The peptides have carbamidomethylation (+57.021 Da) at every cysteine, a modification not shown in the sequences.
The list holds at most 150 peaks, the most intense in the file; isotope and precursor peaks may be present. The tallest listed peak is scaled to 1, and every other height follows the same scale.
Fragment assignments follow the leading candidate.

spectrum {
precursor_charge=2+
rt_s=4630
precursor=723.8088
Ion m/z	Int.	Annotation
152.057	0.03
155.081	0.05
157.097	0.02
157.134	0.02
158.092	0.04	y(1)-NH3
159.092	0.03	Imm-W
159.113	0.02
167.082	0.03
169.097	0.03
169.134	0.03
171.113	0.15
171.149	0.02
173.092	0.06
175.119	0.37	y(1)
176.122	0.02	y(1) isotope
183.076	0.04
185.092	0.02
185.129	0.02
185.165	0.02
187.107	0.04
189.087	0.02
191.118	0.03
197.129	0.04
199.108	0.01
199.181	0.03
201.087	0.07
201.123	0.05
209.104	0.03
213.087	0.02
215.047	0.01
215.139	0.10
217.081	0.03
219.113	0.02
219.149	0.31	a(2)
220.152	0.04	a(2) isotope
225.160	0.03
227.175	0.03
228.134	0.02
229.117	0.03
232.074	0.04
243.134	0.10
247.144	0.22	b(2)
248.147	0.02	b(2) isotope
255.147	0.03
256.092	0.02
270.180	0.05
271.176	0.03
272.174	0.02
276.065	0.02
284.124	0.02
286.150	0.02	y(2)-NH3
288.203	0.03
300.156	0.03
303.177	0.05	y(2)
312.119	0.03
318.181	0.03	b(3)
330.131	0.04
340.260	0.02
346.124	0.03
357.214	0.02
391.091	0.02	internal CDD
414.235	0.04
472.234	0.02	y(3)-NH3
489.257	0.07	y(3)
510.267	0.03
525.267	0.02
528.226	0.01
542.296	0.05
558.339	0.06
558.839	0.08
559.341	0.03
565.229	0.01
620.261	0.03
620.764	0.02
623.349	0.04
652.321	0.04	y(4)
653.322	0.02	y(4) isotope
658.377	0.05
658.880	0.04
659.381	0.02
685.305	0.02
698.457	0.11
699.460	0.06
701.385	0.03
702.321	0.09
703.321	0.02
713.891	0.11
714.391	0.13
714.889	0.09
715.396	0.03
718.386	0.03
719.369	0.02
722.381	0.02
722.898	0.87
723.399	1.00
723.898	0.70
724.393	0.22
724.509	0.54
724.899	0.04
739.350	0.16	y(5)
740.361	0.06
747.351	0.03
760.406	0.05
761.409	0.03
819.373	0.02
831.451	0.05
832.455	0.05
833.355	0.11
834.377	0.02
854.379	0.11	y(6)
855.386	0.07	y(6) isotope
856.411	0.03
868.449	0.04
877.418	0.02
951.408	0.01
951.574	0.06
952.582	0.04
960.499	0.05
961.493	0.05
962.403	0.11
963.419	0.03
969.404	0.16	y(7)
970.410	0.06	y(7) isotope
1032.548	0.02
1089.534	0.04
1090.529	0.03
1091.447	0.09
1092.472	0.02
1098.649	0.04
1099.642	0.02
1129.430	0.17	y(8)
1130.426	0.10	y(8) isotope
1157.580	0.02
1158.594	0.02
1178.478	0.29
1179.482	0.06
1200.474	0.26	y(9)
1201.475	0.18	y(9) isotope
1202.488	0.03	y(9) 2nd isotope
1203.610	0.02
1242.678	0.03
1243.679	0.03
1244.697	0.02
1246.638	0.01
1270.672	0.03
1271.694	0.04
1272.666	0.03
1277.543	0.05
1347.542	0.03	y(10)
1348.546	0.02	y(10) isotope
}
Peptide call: VFACDDSYWQR
Confidence in the match: 99%
Monoisotopic mass: 1445.6034 Da
Precursor error: -0.2 ppm
Bonds covered: 10 of 10
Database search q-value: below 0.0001
Species: Ruegeria pomeroyi
Neutral mass: 1445.603 Da
Stretches of unproven order: none

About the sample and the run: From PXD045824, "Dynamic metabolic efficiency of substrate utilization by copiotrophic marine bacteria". The study covers Alteromonas macleodii and Ruegeria pomeroyi DSS-3. The sample: strain: DSS-3; material: cells; medium: glucose + acetate. Digestion was done with trypsin. The instrument in this experiment was Orbitrap Fusion.